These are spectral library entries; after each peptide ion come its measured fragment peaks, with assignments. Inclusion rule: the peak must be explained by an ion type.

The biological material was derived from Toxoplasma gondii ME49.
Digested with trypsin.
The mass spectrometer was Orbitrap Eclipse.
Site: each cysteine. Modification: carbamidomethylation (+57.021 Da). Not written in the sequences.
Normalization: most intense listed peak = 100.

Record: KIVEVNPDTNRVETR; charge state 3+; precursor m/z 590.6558
175.1187[6.1%] "y1"
225.1603[2.4%] "b2-NH3"
229.1181[3.5%] "internal VE"
242.1860[2.8%] "b2"
276.1672[11.3%] "y2"
438.2395[15.6%] "y7++"
544.2809[7.0%] "y9++"
584.9827[3.8%] "parent-NH3+++"
601.3033[6.6%] "y10++"
650.8354[15.9%] "y11++"
706.3557[2.8%] "y12-H2O++"
715.3563[24.5%] "y12++"
756.3740[2.3%] "y13-NH3++"
764.8913[100.0%] "y13++"
821.4341[38.4%] "y14++"
1070.5217[6.8%] "y9-NH3"
1184.5660[2.2%] "y10-NH3"
Estimated confidence: very strong

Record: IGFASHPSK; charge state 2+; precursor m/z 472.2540
84.0806[11.6%] "imm K-NH3"
86.0959[100.0%] "imm L/I"
120.0803[32.1%] "imm F"
129.1018[28.7%] "y1-H2O"
130.0859[11.1%] "y1-NH3"
147.1123[39.0%] "y1"
171.1123[11.5%] "b2"
331.1960[22.3%] "y3"
415.7085[9.7%] "y8++"
555.2899[9.0%] "y5"
626.3253[16.4%] "y6"
773.3889[18.1%] "y7"
830.4121[50.7%] "y8"
Estimated confidence: very strong

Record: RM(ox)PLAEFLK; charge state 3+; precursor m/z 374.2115
84.0803[7.9%] "imm K-NH3"
86.0959[11.2%] "imm L/I"
120.0803[22.1%] "imm F"
129.1016[11.2%] "y1-H2O"
130.0856[9.0%] "y1-NH3"
147.1124[15.7%] "y1"
152.5750[7.9%] "b2++"
173.0917[4.8%] "internal AE-CO"
201.0865[15.6%] "internal AE"
240.1451[12.6%] "b2-CH4SO"
249.1234[5.8%] "internal EF-CO"
260.1965[13.8%] "y2"
277.1186[3.7%] "internal EF"
304.1439[100.0%] "b2"
348.1561[14.4%] "internal AEF"
407.2654[10.4%] "y3"
450.2848[4.6%] "b4-CH4SO"
486.2823[3.8%] "a4"
514.2830[5.6%] "b4"
518.2982[4.3%] "y4-H2O"
536.3076[5.2%] "y4"
607.3457[12.0%] "y5"
Estimated confidence: very strong

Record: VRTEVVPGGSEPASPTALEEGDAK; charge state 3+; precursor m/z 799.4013
129.1018[8.4%] "y1-H2O"
141.1020[11.6%] "internal PA-CO"
155.0813[8.0%] "internal PG"
169.0971[17.8%] "internal PA"
212.1029[10.6%] "internal PGG"
218.1499[12.7%] "y2"
256.1295[19.6%] "internal PAS"
390.2015[7.5%] "y4"
428.1789[17.9%] "internal PGGSE"
486.2665[9.6%] "b4"
515.7586[10.5%] "y10++"
519.2425[19.3%] "y5"
550.2737[9.8%] "y11-H2O++"
585.3373[20.4%] "b5"
643.3184[13.2%] "y13++"
648.2872[16.5%] "y6"
656.4112[31.5%] "a6"
684.4058[100.0%] "b6"
761.3668[15.2%] "y7"
832.4070[17.8%] "y8"
838.4768[7.4%] "b8"
895.5022[12.5%] "b9"
933.4528[12.9%] "y9"
954.5406[8.0%] "a10"
964.5211[13.3%] "b10-H2O"
982.5319[17.3%] "b10"
1012.5063[7.9%] "y10-H2O"
1030.5076[76.8%] "y10"
1083.5802[59.3%] "a11"
1111.5750[92.3%] "b11"
1117.5408[39.0%] "y11"
1188.5767[17.0%] "y12"
1285.6304[52.5%] "y13"
1366.6980[11.0%] "b14"
Estimated confidence: very strong

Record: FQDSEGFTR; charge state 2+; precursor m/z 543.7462
120.0807[92.1%] "imm F"
175.1191[24.8%] "y1"
259.1075[8.5%] "b2-NH3"
276.1345[12.2%] "b2"
461.2065[11.2%] "y8-H2O++"
480.2573[24.8%] "y4"
609.2977[7.2%] "y5"
696.3309[33.2%] "y6"
811.3582[100.0%] "y7"
922.3908[29.8%] "y8-NH3"
939.4193[10.8%] "y8"
Estimated confidence: very strong

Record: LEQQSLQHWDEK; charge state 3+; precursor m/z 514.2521
101.0708[19.1%] "imm Q"
110.0710[26.4%] "imm H"
129.1019[42.1%] "y1-H2O"
130.0858[17.9%] "y1-NH3"
147.1127[33.2%] "y1"
215.1392[100.0%] "a2"
243.1342[35.8%] "b2"
258.1450[54.4%] "y2-H2O"
276.1560[48.8%] "y2"
391.1857[16.6%] "y3"
521.7531[16.6%] "y8++"
577.2681[59.0%] "y4"
640.8092[37.6%] "y10-H2O++"
641.3008[51.6%] "y10-NH3++"
705.3291[28.7%] "y11-H2O++"
714.3243[63.9%] "y5"
825.3613[21.3%] "y6-NH3"
1042.4978[36.0%] "y8"
Estimated confidence: very strong